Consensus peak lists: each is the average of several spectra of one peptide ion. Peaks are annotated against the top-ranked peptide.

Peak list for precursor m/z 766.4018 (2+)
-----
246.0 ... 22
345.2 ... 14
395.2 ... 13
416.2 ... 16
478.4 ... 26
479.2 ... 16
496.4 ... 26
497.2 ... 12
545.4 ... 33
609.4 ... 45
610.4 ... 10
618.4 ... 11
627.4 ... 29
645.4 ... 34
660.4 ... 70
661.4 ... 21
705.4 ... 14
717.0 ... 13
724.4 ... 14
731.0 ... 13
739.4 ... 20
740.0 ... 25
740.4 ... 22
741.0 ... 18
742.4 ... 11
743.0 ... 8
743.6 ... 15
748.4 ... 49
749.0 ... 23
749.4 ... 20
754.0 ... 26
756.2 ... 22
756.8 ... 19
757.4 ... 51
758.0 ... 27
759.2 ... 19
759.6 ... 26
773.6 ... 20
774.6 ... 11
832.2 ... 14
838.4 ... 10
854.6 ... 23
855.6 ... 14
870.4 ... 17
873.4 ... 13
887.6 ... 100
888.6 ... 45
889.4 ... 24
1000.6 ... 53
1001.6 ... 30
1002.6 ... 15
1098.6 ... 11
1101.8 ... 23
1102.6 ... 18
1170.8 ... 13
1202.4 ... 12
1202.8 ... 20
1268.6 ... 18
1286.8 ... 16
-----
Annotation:
m/z 345.2: y3 +VAR
m/z 416.2: y4 +A
m/z 545.4: y5 +E
m/z 660.4: y6 +D
m/z 773.6: y7 +L
m/z 887.6: y8 +N
m/z 1000.6: y9 +L
m/z 1101.8: y10 +T
m/z 1202.8: y11 +T
m/z 645.4: b6
m/z 759.6: b7 +N
m/z 1286.8: b12
m/z 627.4: b6-H2O
m/z 742.4: b7-NH3
m/z 854.6: b8-H2O
m/z 1098.6: b10-H2O
m/z 757.4: p-H2O^2
m/z 661.4: y6 13C
m/z 774.6: y7 13C
m/z 855.6: b8-H2O 13C
m/z 888.6: y8 13C
m/z 1001.6: y9 13C
Likeliest peptide: ELSTTLNLDEAVAR
Conf.: 99%
Other candidates: none
PTMs: none | Calculated mass: 1530.7890 Da | Bond coverage: 10 of 13 | Residues whose order the peaks leave open: E1-S3, A13-R14

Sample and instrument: The sample derives from Danio rerio. Fragmentation: CID. Fragments were measured at unit resolution, so match them within 0.5 m/z.